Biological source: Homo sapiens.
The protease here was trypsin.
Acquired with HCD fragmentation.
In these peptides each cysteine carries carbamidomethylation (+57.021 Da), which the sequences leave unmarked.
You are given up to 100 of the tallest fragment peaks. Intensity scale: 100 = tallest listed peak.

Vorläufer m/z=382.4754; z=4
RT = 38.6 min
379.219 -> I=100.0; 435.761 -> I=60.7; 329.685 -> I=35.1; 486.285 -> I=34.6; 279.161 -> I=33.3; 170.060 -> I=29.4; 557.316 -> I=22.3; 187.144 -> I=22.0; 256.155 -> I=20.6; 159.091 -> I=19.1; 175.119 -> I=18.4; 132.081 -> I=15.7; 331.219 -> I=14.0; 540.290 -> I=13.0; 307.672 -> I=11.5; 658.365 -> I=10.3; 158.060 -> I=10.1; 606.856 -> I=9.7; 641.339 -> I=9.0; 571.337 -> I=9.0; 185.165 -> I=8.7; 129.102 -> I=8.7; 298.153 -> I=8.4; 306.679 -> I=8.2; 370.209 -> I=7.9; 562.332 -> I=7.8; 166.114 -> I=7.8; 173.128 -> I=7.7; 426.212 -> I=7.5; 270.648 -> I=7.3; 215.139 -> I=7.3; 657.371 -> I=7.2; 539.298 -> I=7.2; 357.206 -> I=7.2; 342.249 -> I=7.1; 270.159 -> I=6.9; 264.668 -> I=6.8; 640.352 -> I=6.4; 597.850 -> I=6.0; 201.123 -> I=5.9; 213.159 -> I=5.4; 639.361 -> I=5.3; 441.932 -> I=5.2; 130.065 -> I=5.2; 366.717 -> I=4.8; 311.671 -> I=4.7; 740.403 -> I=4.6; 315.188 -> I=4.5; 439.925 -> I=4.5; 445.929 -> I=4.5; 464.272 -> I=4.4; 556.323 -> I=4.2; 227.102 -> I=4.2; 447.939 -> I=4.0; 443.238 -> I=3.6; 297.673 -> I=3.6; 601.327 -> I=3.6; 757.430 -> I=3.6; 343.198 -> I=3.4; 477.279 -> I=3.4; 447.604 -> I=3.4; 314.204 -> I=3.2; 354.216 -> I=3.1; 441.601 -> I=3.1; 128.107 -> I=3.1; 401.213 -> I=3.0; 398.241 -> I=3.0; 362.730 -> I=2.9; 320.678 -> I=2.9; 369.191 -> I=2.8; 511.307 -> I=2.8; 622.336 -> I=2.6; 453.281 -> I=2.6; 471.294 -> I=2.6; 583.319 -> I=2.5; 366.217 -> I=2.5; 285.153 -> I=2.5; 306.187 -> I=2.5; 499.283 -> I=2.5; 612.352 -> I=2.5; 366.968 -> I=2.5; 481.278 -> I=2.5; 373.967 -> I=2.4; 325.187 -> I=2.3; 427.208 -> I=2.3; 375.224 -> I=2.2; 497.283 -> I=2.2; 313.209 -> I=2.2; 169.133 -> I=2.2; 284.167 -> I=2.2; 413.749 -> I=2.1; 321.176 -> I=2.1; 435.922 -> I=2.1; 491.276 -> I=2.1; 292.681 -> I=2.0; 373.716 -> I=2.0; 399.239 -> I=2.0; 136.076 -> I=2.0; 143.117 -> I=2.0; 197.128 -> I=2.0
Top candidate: WKAGLTIVTPERR (prob. 0.99)
PTMs: none
Chemical formula: C69H115N21O18
Theoretical neutral mass: 1525.8729 Da
Error: -0.3 ppm
Backbone bonds with an ion: 11 of 12
Protein's organism: Homo sapiens
Observed mass: 1525.872 Da
Peak labels: 175.119 [y(1)], 331.219 [y(2)], 166.114 [y(2)^2+], 557.316 [y(4)], 279.161 [y(4)^2+], 658.365 [y(5)], 329.685 [y(5)^2+], 757.430 [y(6)], 379.219 [y(6)^2+], 435.761 [y(7)^2+], 486.285 [y(8)^2+], 571.337 [y(10)^2+], 606.856 [y(11)^2+], 447.604 [y(12)^3+], 443.238 [b(4)], 556.323 [b(5)], 657.371 [b(6)], 313.209 [y(2)-H2O], 540.290 [y(4)-NH3], 270.159 [y(4)-H2O^2+], 270.648 [y(4)-NH3^2+], 641.339 [y(5)-NH3], 740.403 [y(6)-NH3], 370.209 [y(6)-H2O^2+], 562.332 [y(10)-H2O^2+], 597.850 [y(11)-H2O^2+], 298.153 [b(2)-NH3], 369.191 [b(3)-NH3], 426.212 [b(4)-NH3], 539.298 [b(5)-NH3], 639.361 [b(6)-H2O], 320.678 [b(6)-NH3^2+], 477.279 [b(9)-NH3^2+], 173.128 [int VT-CO], 185.165 [int IV-CO], 187.144 [int LT-CO], 197.128 [int LT-H2O], 201.123 [int VT], 213.159 [int IV], 215.139 [int LT], 227.102 [int PE], 314.204 [int TIV], 343.198 [int AGLT], 159.091 [immonium W], 447.939 [y(12)^3+ 13C]